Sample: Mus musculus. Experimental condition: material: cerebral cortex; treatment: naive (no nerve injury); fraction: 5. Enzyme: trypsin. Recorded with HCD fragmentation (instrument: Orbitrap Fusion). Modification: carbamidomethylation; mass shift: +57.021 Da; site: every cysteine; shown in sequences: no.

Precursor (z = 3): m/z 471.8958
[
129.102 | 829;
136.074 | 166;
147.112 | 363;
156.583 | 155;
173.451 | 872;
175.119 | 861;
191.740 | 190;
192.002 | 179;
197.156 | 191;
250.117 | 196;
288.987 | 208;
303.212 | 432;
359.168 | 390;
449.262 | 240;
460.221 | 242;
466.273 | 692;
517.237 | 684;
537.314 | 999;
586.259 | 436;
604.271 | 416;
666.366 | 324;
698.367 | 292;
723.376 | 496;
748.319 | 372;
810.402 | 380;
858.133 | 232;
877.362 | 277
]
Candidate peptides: {"RSDTGSSGEAYKR": "almost certain"}
Modified residues: none | Molecular formula: C56H92N20O23 | Calculated mass: 1412.6644 Da | Precursor error: +0.8 ppm | Matched intensity: 66% | Cleavages seen: 10 of 12 | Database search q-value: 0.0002 | Protein: Presenilin-associated rhomboid-like protein, mitochondrial (Parl, Q5XJY4) | Residues: 62-74 | Species: Mus musculus | Observed mass: 1412.666 Da | Residues whose order the peaks leave open: R1-D3
Annotation:
* 136.07 = Y immonium
* 175.12 = y1
* 250.12 = b5-H2O++
* 303.21 = y2
* 359.17 = b3
* 460.22 = b4
* 466.27 = y3
* 517.24 = b5
* 537.31 = y4
* 586.26 = b6-H2O
* 604.27 = b6
* 666.37 = y5
* 723.38 = y6
* 748.32 = b8
* 810.40 = y7
* 877.36 = b9